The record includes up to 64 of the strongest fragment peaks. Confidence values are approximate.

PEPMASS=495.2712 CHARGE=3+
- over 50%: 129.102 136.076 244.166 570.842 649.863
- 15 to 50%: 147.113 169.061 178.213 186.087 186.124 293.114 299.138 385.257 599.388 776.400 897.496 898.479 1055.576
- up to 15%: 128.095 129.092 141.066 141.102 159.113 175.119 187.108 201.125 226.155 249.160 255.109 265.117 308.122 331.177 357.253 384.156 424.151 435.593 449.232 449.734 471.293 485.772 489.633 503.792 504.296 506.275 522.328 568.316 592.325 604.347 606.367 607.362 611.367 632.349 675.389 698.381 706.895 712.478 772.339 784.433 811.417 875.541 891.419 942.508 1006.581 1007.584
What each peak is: 147.113: y(1) +K; 244.166: y(2) +P; 471.293: y(4) +VQ; 599.388: y(5) +K; 712.478: y(6) +L; 875.541: y(7) +Y; 1006.581: y(8) +M; 503.792: y(8)²⁺; 568.316: y(9)²⁺ +E; 186.124: b(2) +GK; 772.339: b(6); 129.102: y(1)-H2O; 226.155: y(2)-H2O; 331.177: b(3)-H2O; 424.151: YEM internal; 136.076: Y immonium; 504.296: y(8)²⁺ 13C; 1007.584: y(8) 13C
Top hit: GKYEMYLKVQPK (confidence 99%)
Mods: none; Calculated mass: 1482.7905 Da; Precursor mass error: +0.9 ppm; Share of listed intensity explained: 43%; Cleavages seen: 9 of 11; Observed mass: 1482.792 Da; Residues the ladder does not order: G1-K2, V9-Q10

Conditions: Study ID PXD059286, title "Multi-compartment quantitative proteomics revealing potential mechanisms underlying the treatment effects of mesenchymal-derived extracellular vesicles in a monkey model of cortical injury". The sample was prepared from Macaca mulatta. Conditions of this sample: material: depleted plasma; health: cortical injury of primary motor cortex; time: 14 days after injury (before second infusion). Protease: trypsin. MS2 spectra: HCD, acquired on Orbitrap Fusion Lumos.